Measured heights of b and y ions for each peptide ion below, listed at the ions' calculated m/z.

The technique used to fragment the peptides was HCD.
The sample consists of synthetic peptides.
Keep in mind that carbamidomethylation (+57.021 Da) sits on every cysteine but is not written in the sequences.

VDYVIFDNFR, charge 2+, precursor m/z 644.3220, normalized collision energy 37
x=175.1190 y=14 y1
x=215.1026 y=30 b2
x=322.1874 y=6 y2
x=378.1660 y=47 b3
x=436.2303 y=52 y3
x=477.2344 y=4 b4
x=551.2573 y=17 y4
x=698.3256 y=65 y5
x=811.4097 y=100 y6
x=910.4781 y=33 y7
x=1073.5415 y=17 y8
x=1188.5684 y=11 y9

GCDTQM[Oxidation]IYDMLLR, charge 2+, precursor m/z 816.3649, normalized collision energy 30
x=175.1190 y=32 y1
x=218.0594 y=37 b2
x=288.2030 y=22 y2
x=333.0863 y=19 b3
x=401.2871 y=19 y3
x=434.1340 y=21 b4
x=532.3276 y=43 y4
x=562.1926 y=5 b5
x=647.3545 y=42 y5
x=709.2280 y=9 b6
x=810.4178 y=100 y6
x=822.3121 y=2 b7
x=923.5019 y=64 y7
x=1070.5374 y=41 y8
x=1198.5958 y=14 y9
x=1299.6436 y=6 y10
x=1414.6705 y=9 y11

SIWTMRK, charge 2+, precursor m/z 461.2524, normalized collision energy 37
x=147.1128 y=14 y1
x=201.1234 y=15 b2
x=303.2139 y=4 y2
x=361.1943 y=6 y5++
x=387.2027 y=6 b3
x=434.2544 y=13 y3
x=535.3021 y=58 y4
x=619.2908 y=2 b5
x=721.3814 y=100 y5

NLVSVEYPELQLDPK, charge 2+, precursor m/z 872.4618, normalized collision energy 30
x=147.1128 y=2 y1
x=228.1343 y=91 b2
x=244.1656 y=34 y2
x=327.2027 y=78 b3
x=359.1925 y=6 y3
x=414.2347 y=17 b4
x=470.2609 y=5 y8++
x=472.2766 y=7 y4
x=513.3031 y=3 b5
x=551.7926 y=2 y9++
x=600.3351 y=10 y5
x=642.3457 y=7 b6
x=713.4192 y=10 y6
x=805.4091 y=3 b7
x=842.4618 y=2 y7
x=939.5146 y=100 y8
x=1102.5779 y=49 y9
x=1231.6205 y=55 y10
x=1330.6890 y=18 y11
x=1417.7209 y=69 y12
x=1516.7893 y=17 y13

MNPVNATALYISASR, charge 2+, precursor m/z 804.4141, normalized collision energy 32
x=175.1190 y=4 y1
x=246.0907 y=38 b2
x=262.1510 y=4 y2
x=333.1881 y=4 y3
x=343.1435 y=10 b3
x=420.2201 y=13 y4
x=442.2119 y=4 b4
x=491.2718 y=1 y9++
x=533.3042 y=12 y5
x=627.2919 y=4 b6
x=681.8724 y=19 y13++
x=696.3675 y=27 y6
x=728.3396 y=2 b7
x=809.4516 y=30 y7
x=880.4887 y=38 y8
x=981.5364 y=58 y9
x=1052.5735 y=37 y10
x=1166.6165 y=100 y11
x=1265.6848 y=16 y12
x=1362.7375 y=36 y13

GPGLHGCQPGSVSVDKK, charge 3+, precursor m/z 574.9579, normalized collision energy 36
x=147.1128 y=23 y1
x=155.0815 y=36 b2
x=212.1030 y=16 b3
x=275.2078 y=93 y2
x=288.6712 y=2 y5++
x=325.1870 y=5 b4
x=338.2054 y=2 y6++
x=340.1527 y=11 b7++
x=390.2347 y=37 y3
x=404.1819 y=14 b8++
x=452.7083 y=10 b9++
x=458.7585 y=40 y9++
x=462.2459 y=34 b5
x=481.2191 y=9 b10++
x=489.3031 y=22 y4
x=519.2674 y=11 b6
x=524.7351 y=3 b11++
x=576.3351 y=98 y5
x=675.4036 y=47 y6
x=679.2980 y=33 b7
x=699.8433 y=7 y13++
x=762.4356 y=55 y7
x=784.8961 y=3 y15++
x=807.3566 y=100 b8
x=819.4570 y=72 y8
x=916.5098 y=92 y9
x=961.4308 y=7 b10
x=1048.4629 y=10 b11
x=1261.6205 y=3 y12

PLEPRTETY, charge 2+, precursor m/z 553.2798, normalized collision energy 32
x=182.0812 y=11 y1
x=211.1441 y=31 b2
x=283.1288 y=5 y2
x=340.1867 y=13 b3
x=412.2191 y=3 b7++
x=462.7429 y=3 b8++
x=669.3203 y=2 y5
x=766.3730 y=100 y6
x=823.4308 y=7 b7
x=895.4156 y=51 y7
x=924.4785 y=5 b8
x=1008.4996 y=41 y8

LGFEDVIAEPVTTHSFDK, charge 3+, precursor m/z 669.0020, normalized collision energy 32
x=147.1128 y=8 y1
x=171.1128 y=13 b2
x=262.1397 y=5 y2
x=317.1532 y=1 y5++
x=318.1812 y=11 b3
x=409.2082 y=5 y3
x=418.2009 y=4 y7++
x=447.2238 y=6 b4
x=467.7351 y=2 y8++
x=496.2402 y=14 y4
x=516.2615 y=74 y9++
x=562.2507 y=12 b5
x=580.7828 y=3 y10++
x=616.3013 y=17 y11++
x=633.2991 y=20 y5
x=661.3192 y=16 b6
x=672.8433 y=14 y12++
x=722.3776 y=3 y13++
x=734.3468 y=16 y6
x=774.4033 y=5 b7
x=779.8910 y=5 y14++
x=835.3945 y=40 y7
x=844.4123 y=2 y15++
x=845.4404 y=4 b8
x=934.4629 y=10 y8
x=946.4573 y=3 y17++
x=974.4829 y=4 b9
x=1031.5156 y=100 y9
x=1160.5582 y=16 y10
x=1231.5953 y=33 y11
x=1344.6794 y=11 y12